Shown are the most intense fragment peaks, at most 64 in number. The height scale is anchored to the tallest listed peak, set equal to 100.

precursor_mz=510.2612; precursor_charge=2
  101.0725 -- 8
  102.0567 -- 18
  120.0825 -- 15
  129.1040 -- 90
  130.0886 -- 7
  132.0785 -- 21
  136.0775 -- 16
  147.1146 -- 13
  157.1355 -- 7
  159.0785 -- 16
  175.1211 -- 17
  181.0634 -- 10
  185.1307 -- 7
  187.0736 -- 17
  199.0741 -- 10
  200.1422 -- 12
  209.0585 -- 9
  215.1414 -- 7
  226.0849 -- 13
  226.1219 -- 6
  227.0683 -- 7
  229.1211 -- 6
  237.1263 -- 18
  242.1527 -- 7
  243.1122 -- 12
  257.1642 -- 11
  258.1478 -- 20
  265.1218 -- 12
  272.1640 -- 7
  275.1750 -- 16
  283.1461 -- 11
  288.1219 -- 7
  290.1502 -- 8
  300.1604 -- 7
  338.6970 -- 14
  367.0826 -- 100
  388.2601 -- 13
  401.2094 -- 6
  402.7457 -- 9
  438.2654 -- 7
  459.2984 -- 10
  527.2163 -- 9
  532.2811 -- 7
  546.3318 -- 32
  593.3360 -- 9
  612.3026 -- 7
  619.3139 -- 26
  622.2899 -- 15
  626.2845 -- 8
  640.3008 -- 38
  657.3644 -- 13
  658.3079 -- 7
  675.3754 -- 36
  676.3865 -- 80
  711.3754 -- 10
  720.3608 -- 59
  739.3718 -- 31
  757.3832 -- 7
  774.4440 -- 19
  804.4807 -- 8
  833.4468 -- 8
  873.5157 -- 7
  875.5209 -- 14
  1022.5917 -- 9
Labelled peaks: {"102.06": "imm(E)", "159.08": "a2", "175.12": "y1", "187.07": "b2", "272.16": "a3", "290.15": "y2", "300.16": "b3", "401.21": "b4", "532.28": "y4", "619.31": "y5", "720.36": "y6", "833.45": "y7"}
Sequences that fit: {"DAITSIEDR": "almost certain"}
Chemical formula: C41H70N12O18 | Precursor mass error: +14.4 ppm | Share of listed intensity explained: 18% | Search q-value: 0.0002 | Protein match: PBP1A family penicillin-binding protein (RAK27_17680, A0AAW9JUG9) | Residues: 109-117 | Observed mass: 1018.508 Da
Likely also present: EDGDKIVVESALQK [z=3] - y1 147.11, y2 275.18, y3 388.26, y4 459.30, y5 546.33, y6 675.38, b7 757.38, y7 774.44, y8 873.52

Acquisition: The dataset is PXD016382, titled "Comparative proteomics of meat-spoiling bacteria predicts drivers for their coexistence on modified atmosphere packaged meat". Recorded for this sample: material: bacterial cells; medium: meat simulation medium; time: exponential growth phase. The proteins had been digested by trypsin. For these measurements the instrument was Q Exactive HF-X and fragmentation was done by HCD.